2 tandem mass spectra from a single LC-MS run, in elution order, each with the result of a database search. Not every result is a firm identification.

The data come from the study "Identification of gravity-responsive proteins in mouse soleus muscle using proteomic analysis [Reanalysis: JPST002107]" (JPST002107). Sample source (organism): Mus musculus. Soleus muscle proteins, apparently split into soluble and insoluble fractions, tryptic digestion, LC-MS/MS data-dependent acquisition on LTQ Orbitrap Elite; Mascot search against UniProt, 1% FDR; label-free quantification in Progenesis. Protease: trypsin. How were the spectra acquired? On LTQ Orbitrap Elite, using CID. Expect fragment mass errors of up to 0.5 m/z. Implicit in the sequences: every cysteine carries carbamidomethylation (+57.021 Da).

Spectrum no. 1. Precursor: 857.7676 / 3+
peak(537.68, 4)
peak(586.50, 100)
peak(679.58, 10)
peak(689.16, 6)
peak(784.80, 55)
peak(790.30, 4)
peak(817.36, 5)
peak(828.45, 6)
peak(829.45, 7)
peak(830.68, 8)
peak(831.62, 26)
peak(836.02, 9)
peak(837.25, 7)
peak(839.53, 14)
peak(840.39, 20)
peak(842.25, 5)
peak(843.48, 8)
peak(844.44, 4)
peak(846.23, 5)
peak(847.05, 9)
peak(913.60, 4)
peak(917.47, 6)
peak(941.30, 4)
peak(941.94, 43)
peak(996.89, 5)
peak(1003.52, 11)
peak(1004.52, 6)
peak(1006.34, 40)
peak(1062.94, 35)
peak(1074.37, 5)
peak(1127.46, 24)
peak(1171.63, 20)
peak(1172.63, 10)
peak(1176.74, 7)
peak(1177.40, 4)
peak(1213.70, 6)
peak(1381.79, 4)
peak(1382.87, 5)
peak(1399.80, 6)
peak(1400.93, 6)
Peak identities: y10^2 at 586.50; y12^2 at 679.58; y14^2 or y21^3 at 784.80; y15-H2O^2 at 839.53; y17^2 at 941.94; b9 at 1003.52; b9 13C at 1004.52; y18^2 at 1006.34; y19^2 at 1062.94; y20^2 at 1127.46; y10 at 1171.63; y10 13C at 1172.63; y21^2 at 1176.74; b11 at 1213.70; b13-H2O at 1381.79; b13 at 1399.80; b13 13C at 1400.93
Sequence: FAVELEGEQPISVPPSTNHTVYR as its M+1 isotope (long shot) / FAVELEGEQPISVPPSTN(+0.98)HTVYR (long shot) / FAVELEGEQ(+0.98)PISVPPSTNHTVYR (long shot)
Precursor neutral mass: 2570.281 Da (M+1 peak)

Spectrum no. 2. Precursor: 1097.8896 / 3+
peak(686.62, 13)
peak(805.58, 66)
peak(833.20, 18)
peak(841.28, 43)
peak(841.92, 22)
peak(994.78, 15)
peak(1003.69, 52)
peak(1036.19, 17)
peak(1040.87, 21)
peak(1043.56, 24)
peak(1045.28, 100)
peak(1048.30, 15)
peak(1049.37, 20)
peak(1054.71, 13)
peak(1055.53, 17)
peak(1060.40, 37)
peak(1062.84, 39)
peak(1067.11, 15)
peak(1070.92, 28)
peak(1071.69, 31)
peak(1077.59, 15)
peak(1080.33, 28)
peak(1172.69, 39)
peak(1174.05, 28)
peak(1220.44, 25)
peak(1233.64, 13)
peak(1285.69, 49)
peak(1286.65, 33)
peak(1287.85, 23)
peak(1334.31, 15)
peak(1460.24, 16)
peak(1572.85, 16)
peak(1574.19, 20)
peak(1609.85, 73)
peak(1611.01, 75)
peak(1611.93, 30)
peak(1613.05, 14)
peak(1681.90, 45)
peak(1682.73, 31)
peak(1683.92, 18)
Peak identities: y6 at 686.62; y14^2 at 805.58; y15^2 at 841.28; b17^2 at 841.92; b20^2 at 1003.69; y19^2 at 1036.19; y9 at 1043.56; b10 or b30^3 at 1049.37; b21^2 at 1060.40; y10 at 1172.69; y11 at 1285.69; y11 13C at 1286.65; b28^2 at 1460.24; y14 at 1609.85
Sequence: AKYGKDATN(+0.98)VGDEGGFAPNILENNEALELLK (long shot) / AKYGKDATNVGDEGGFAPNILENNEALELLK as its M+1 isotope (long shot)
Precursor neutral mass: 3290.647 Da